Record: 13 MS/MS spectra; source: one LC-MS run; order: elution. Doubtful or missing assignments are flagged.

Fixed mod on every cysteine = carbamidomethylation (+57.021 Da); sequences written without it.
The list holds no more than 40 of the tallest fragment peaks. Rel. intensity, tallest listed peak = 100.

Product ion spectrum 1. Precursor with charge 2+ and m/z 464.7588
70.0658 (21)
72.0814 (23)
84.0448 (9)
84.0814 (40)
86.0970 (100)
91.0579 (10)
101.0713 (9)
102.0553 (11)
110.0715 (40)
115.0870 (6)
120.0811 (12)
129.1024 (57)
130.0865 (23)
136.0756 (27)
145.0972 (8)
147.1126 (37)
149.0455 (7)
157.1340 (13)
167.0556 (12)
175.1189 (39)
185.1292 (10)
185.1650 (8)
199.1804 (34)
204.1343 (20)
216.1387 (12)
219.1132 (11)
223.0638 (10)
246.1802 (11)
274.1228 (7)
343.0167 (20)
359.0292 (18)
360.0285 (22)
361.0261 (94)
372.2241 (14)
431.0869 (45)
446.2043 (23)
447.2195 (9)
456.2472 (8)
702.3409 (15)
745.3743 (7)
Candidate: IISENPQK (90%)
Chemical formula: C40H69N11O14; Calculated mass: 927.5025 Da; Precursor mass error: +0.5 ppm; Protein's organism: Mus musculus; Observed mass: 927.503 Da; Residues the ladder does not order: S3-N5, P6-Q7
Peaks accounted for: imm. L/I at 86.0970 | y1-H2O at 129.1024 | imm. K-NH3 at 84.0814 | y1 at 147.1126 | a2 at 199.1804 | y1-NH3 at 130.0865 | imm. P at 70.0658 | y6 at 702.3409 | y3 at 372.2241 | imm. E at 102.0553 | imm. E-H2O at 84.0448 | imm. Q at 101.0713 | precursor-NH3^2 at 456.2472

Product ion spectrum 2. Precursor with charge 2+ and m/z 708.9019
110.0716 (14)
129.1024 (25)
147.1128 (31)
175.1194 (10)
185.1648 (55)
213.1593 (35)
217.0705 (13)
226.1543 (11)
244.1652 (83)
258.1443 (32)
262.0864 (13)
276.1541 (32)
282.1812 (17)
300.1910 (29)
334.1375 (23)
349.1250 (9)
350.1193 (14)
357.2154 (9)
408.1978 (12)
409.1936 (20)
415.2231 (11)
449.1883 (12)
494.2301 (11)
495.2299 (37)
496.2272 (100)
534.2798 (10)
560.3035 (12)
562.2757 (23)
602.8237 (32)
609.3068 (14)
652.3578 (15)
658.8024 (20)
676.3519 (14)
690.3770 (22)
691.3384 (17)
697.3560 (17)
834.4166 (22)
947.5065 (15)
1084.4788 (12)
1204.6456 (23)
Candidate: IVSGIIHHTQSPK (99%)
Chemical formula: C63H105N19O18; Calculated mass: 1415.7885 Da; Precursor mass error: +0.5 ppm; Protein's organism: Mus musculus; Observed mass: 1415.789 Da; Residues the ladder does not order: T9-S11
Peaks accounted for: y2 at 244.1652 | a2 at 185.1648 | b2 at 213.1593 | internal SGI at 258.1443 | y11^2 at 602.8237 | y1 at 147.1128 | b3 at 300.1910 | y1-H2O at 129.1024 | y11 at 1204.6456 | y7 at 834.4166 | y6 at 697.3560 | b3-H2O at 282.1812 | y12^2 at 652.3578 | y8 at 947.5065 | imm. H at 110.0716 | y5 at 560.3035 | y2-H2O at 226.1543 | b4 at 357.2154

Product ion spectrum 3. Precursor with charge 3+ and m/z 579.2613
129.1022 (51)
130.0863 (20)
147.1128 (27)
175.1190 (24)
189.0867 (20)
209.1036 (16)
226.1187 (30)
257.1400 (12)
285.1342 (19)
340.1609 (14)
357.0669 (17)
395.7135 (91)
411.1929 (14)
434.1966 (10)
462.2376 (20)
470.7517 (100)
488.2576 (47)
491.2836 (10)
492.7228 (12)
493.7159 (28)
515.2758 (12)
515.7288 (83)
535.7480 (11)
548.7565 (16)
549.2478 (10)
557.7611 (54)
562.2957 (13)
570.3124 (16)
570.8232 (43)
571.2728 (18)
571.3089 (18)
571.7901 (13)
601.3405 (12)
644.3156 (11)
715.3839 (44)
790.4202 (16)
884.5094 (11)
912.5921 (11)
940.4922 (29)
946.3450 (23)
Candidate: HFESQSDDPRFNEK (60%); another sequence or form (40%)
Observed mass: 1734.762 Da
Peaks accounted for: y6^2 at 395.7135 | y1-H2O at 129.1022 | y1 at 147.1128 | b8 at 946.3450 | y1-NH3 at 130.0863 | b2 at 285.1342 | y6 at 790.4202 | a2 at 257.1400
Likely also present: SEPQNLGGAAGR (2+), giving y1 at 175.1190 | y6 at 488.2576 | y7 at 601.3405 | y8 at 715.3839 | y10 at 940.4922

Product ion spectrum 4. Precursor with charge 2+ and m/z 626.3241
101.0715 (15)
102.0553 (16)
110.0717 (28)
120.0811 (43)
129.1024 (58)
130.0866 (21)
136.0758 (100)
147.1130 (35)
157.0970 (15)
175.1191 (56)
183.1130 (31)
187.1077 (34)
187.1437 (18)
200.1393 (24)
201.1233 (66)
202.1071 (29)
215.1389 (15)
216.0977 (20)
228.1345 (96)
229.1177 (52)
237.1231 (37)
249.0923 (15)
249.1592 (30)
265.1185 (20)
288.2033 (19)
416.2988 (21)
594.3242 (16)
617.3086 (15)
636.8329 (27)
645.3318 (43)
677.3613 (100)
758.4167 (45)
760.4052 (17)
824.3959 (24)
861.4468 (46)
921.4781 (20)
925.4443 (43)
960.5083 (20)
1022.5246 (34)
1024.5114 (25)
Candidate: AGVVTM[+15.9949]PEYLR (99%)
Chemical formula: C55H90N14O17S; Calculated mass: 1250.6329 Da; Precursor mass error: +0.6 ppm; Protein's organism: Mus musculus; Observed mass: 1250.634 Da; Residues the ladder does not order: A1-V3, P7-Y9
Peaks accounted for: imm. Y at 136.0758 | y5 at 677.3613 | b3 at 228.1345 | y1 at 175.1191 | y7-CH4SO at 861.4468 | y7 at 925.4443 | y8 at 1024.5114 | y6 at 824.3959 | a3 at 200.1393 | y8-CH4SO at 960.5083 | y2 at 288.2033 | imm. E at 102.0553 | precursor-CH4SO^2 at 594.3242 | a2 at 101.0715

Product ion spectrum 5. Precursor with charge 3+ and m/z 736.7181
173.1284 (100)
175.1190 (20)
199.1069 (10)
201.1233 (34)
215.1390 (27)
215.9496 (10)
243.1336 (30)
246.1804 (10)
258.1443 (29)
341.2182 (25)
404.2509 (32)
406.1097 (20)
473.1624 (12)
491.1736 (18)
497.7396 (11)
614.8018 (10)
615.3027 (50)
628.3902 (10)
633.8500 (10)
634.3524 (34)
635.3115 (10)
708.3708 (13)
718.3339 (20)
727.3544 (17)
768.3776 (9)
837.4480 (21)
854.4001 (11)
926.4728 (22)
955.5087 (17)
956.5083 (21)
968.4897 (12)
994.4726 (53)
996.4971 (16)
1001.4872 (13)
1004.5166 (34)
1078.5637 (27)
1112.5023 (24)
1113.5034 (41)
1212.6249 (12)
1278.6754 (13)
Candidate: SLGVSTTFHSLPNLNHELNK (90%)
Chemical formula: C97H154N28O31; Calculated mass: 2207.1335 Da; Precursor mass error: -0.5 ppm; Protein's organism: Mus musculus; Observed mass: 2207.132 Da; Residues the ladder does not order: S1-L2, S5-F8, S10-L11, P12-K20
Peaks accounted for: a2 at 173.1284 | b2 at 201.1233 | y18^2 at 1004.5166 | b3 at 258.1443 | y9 at 1078.5637 | y16^2 at 926.4728 | y12^2 at 708.3708 | y11 at 1278.6754

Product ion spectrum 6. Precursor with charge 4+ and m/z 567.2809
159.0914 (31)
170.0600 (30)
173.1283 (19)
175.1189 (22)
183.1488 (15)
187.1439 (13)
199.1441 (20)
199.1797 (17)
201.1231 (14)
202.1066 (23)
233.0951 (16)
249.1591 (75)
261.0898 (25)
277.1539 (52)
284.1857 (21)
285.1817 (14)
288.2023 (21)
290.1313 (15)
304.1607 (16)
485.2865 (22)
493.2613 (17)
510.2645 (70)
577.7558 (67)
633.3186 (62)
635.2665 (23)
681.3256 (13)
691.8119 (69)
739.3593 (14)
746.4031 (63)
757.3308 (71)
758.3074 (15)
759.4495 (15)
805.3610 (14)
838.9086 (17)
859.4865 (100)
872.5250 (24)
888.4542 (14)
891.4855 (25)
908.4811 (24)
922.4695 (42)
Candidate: NQFTVAQYEKFEEDYVKK (60%); another sequence or form (40%)
Observed mass: 2265.094 Da
Peaks accounted for: y13^2 at 838.9086 | y7^3 at 304.1607 | y14^2 at 888.4542 | y11^2 at 739.3593

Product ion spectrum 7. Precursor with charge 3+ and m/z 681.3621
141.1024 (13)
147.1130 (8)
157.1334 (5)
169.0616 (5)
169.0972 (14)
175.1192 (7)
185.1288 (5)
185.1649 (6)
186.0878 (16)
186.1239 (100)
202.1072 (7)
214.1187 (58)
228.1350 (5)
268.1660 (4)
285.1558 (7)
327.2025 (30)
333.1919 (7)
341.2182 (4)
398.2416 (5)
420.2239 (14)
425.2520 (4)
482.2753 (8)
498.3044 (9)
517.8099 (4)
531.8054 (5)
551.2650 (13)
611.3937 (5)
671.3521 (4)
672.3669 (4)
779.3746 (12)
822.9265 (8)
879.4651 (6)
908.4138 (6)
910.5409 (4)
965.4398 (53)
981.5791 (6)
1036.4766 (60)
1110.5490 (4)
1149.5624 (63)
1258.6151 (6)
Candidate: GQVLFDKVCEHLNLLEK (90%)
Chemical formula: C91H148N24O27S; Calculated mass: 2041.0666 Da; Precursor mass error: -1.1 ppm; Observed mass: 2041.064 Da; Residues the ladder does not order: G1-Q2, F5-E16
Peaks accounted for: b2 at 186.0878 | y1 at 147.1130 | y13^2 at 822.9265 | b3 at 285.1558 | y14^2 at 879.4651 | b4 at 398.2416 | b2-NH3 at 169.0616
Likely also present: NVLAGEVEMSWK (2+), giving b2 at 214.1187 | b3 at 327.2025 | y2 at 333.1919 | y3 at 420.2239 | y4 at 551.2650 | y6 at 779.3746 | y7 at 908.4138 | y8 at 965.4398 | y9 at 1036.4766 | y10 at 1149.5624

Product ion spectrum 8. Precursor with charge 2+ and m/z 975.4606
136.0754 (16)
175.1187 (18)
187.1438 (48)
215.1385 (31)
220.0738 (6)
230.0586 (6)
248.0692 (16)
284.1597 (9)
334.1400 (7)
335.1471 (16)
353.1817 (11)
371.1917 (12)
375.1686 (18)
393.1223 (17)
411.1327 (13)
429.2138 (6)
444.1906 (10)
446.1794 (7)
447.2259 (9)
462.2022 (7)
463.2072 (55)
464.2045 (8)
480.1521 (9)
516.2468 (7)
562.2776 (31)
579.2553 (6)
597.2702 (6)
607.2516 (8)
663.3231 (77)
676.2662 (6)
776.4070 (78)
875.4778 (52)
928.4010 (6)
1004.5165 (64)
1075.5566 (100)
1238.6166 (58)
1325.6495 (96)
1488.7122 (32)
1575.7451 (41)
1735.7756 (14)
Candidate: TLCSYSYAEVLTVQCR (99%)
Chemical formula: C83H132N22O28S2; Calculated mass: 1948.9023 Da; Precursor mass error: +2.2 ppm; Protein's organism: Mus musculus; Observed mass: 1948.907 Da; Residues the ladder does not order: T1-L2
Peaks accounted for: y9 at 1075.5566 | y11 at 1325.6495 | y6 at 776.4070 | y5 at 663.3231 | y8 at 1004.5165 | y10 at 1238.6166 | y3 at 463.2072 | y7 at 875.4778 | a2 at 187.1438 | y13 at 1575.7451 | y12 at 1488.7122 | y4 at 562.2776 | b2 at 215.1385 | b3 at 375.1686 | y1 at 175.1187 | internal CSY-H2O at 393.1223 | imm. Y at 136.0754 | internal CS at 248.0692 | y2 at 335.1471 | y14 at 1735.7756 | internal CSY at 411.1327 | b4-H2O at 444.1906 | b5-H2O at 607.2516 | y3-NH3 at 446.1794 | b4 at 462.2022 | internal CS-CO at 220.0738 | internal CS-H2O at 230.0586

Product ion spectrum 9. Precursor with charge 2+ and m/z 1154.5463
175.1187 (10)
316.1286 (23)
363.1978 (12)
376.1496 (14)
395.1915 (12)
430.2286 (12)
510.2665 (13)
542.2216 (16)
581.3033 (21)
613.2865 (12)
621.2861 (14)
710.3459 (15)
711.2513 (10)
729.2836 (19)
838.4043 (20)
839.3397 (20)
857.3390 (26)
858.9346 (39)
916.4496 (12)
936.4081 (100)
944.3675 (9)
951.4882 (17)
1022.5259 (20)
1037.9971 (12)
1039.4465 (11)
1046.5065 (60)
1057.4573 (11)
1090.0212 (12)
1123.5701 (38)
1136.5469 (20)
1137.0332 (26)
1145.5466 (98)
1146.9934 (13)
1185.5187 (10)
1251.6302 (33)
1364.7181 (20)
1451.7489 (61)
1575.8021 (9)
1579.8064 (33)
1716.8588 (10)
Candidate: ESPYDHQSLQTALQEAFTSR (99%)
Chemical formula: C99H150N28O36; Calculated mass: 2307.0768 Da; Precursor mass error: +0.6 ppm; Protein's organism: Mus musculus; Observed mass: 2307.078 Da; Residues the ladder does not order: P3-Y4, T18-S19
Peaks accounted for: precursor-H2O^2 at 1145.5466 | y13 at 1451.7489 | y18^2 at 1046.5065 | y15^2 at 858.9346 | y10 at 1123.5701 | y14 at 1579.8064 | y11 at 1251.6302 | b7 at 857.3390 | y5 at 581.3033 | y9 at 1022.5259 | y7 at 838.4043 | y12 at 1364.7181 | b6 at 729.2836 | y8 at 951.4882 | y6 at 710.3459 | internal PYD at 376.1496 | y4 at 510.2665 | y18-NH3^2 at 1037.9971 | y3 at 363.1978 | y16^2 at 916.4496 | internal SLQT at 430.2286 | y19^2 at 1090.0212 | b9-H2O at 1039.4465 | b9 at 1057.4573 | y1 at 175.1187 | y15 at 1716.8588 | b10 at 1185.5187 | b8 at 944.3675

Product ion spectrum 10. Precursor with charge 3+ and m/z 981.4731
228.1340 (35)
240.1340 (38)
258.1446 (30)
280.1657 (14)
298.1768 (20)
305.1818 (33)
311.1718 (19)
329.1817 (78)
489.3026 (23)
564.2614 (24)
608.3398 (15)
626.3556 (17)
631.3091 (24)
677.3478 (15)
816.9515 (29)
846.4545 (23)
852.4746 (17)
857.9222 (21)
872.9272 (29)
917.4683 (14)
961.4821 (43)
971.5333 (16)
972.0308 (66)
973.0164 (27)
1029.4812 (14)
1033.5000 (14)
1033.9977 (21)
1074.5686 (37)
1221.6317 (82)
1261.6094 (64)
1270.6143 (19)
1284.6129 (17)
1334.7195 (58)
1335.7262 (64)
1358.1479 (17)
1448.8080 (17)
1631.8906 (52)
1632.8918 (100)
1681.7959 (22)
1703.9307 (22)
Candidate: NIFSFYLNRDPEGQPGGELMLGGTDSK (90%)
Chemical formula: C129H196N34O43S; Calculated mass: 2941.3916 Da; Precursor mass error: +2.0 ppm; Observed mass: 2941.397 Da; Residues the ladder does not order: N1-I2, S4-L7, N8-D10, P11-Q14, P15-M20, G22-K27
Peaks accounted for: y13 at 1261.6094 | b2 at 228.1340 | y6 at 564.2614 | y13^2 at 631.3091 | b14 at 1681.7959 | b10 at 1270.6143 | y24^2 at 1284.6129 | y25^2 at 1358.1479 | y7 at 677.3478 | y20^2 at 1029.4812
Likely also present: EKAPSIIFIDELDAIGTK (2+), giving b2 at 258.1446 | y3 at 305.1818 | b3 at 329.1817 | y5 at 489.3026 | y8 at 846.4545 | y9 at 961.4821 | y10 at 1074.5686 | y11 at 1221.6317 | y12 at 1334.7195 | y15 at 1631.8906

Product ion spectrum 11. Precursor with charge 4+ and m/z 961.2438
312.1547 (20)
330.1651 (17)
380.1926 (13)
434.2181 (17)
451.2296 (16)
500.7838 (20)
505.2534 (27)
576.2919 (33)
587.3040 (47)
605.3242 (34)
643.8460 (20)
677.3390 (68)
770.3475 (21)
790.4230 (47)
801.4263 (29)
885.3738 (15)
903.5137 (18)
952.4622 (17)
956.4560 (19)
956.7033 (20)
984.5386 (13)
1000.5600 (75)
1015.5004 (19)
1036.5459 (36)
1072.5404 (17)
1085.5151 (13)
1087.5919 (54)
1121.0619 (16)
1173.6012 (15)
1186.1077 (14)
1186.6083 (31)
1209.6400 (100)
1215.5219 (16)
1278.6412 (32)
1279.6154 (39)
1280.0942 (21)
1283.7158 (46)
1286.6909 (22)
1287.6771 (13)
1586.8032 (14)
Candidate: IEHALGGSSALHIPAFPGGGCLIDYVPQVCHLLTNK (90%)
Chemical formula: C172H269N47O49S2; Calculated mass: 3840.9444 Da; Precursor mass error: +0.4 ppm; Protein's organism: Mus musculus; Observed mass: 3840.946 Da; Residues the ladder does not order: I1-H3, L5-L11, P14-F16, G18-C21, Y25-V26, P27-Q28, V29-K36
Peaks accounted for: y10 at 1209.6400 | b21^3 at 677.3390 | b12^2 at 587.3040 | b11 at 1036.5459 | y10^2 at 605.3242 | y23^2 at 1278.6412 | b24^2 M+1 at 1186.6083 | b16^2 at 801.4263 | b13 at 1286.6909 | b13^2 at 643.8460 | b21^2 at 1015.5004 | y19^2 at 1072.5404 | y20^2 at 1121.0619 | b4 at 451.2296 | b12 at 1173.6012 | b24^2 at 1186.1077 | y13 at 1586.8032 | y8 at 984.5386 | b3 at 380.1926

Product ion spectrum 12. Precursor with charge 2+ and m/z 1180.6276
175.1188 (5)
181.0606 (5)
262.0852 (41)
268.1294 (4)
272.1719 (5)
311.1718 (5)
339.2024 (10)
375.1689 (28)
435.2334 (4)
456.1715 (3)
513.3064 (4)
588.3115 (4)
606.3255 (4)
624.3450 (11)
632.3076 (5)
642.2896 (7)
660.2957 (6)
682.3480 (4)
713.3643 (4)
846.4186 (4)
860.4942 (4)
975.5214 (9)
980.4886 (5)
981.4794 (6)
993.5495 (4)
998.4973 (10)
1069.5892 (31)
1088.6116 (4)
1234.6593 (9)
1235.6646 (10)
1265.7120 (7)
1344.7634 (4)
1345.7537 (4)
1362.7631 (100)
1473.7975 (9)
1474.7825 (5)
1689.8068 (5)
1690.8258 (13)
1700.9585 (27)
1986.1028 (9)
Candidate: NM[+15.9949]LPSTPLQPPVPNLLEDIQK (90%)
Chemical formula: C105H174N26O33S; Calculated mass: 2359.2457 Da; Precursor mass error: -2.2 ppm; Protein's organism: Mus musculus; Observed mass: 2359.241 Da; Residues the ladder does not order: N1-M2, P4-T6, P7-Q9, P11-V12, P13-K21
Peaks accounted for: y12 at 1362.7631 | b2 at 262.0852 | y9 at 1069.5892 | b3 at 375.1689 | y15 at 1700.9585 | b9 at 998.4973 | internal PLQ at 339.2024 | y18 at 1986.1028 | y13-NH3 at 1473.7975 | b6-H2O at 642.2896 | y11 at 1265.7120 | b6 at 660.2957 | b9-NH3 at 981.4794 | b3-CH4SO at 311.1718 | b9-H2O at 980.4886 | a6 at 632.3076 | y18^2 at 993.5495 | y12-H2O at 1344.7634

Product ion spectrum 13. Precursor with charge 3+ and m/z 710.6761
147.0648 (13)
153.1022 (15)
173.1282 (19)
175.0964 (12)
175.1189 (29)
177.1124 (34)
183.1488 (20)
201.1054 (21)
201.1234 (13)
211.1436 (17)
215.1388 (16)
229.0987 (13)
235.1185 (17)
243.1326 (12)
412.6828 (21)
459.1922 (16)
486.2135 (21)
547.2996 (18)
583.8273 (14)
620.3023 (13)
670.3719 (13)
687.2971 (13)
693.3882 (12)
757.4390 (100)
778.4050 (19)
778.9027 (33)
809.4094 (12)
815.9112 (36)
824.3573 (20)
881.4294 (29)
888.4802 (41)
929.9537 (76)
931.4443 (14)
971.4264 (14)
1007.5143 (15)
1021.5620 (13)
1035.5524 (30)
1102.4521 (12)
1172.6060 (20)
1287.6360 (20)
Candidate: GDVPMTEIDHFMPLLMQR (99%)
Chemical formula: C93H148N24O27S3; Calculated mass: 2129.0108 Da; Precursor mass error: -2.0 ppm; Protein's organism: Mus musculus; Observed mass: 2129.006 Da; Residues the ladder does not order: G1-V3, T6-I8, P13-L14, L15-Q17
Peaks accounted for: y6 at 757.4390 | y15^2 at 929.9537 | y7 at 888.4802 | y13^2 at 815.9112 | y8 at 1035.5524 | y14^2 at 881.4294 | y1 at 175.1189 | internal PM-CO at 201.1054 | internal PL-CO at 183.1488 | y9 at 1172.6060 | y10 at 1287.6360 | y4 at 547.2996 | internal PL at 211.1436 | internal PMTE at 459.1922 | internal EI-CO at 215.1388 | internal PM at 229.0987 | y15^3 at 620.3023 | b12^2 at 687.2971 | internal EI at 243.1326

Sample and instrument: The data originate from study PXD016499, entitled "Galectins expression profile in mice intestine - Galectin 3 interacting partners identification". Biological source: Mus musculus. Sample conditions: strain: C57BL/6; material: jejunum enterocytes. Peptides were produced with trypsin as the protease. Fragment ions were generated by HCD.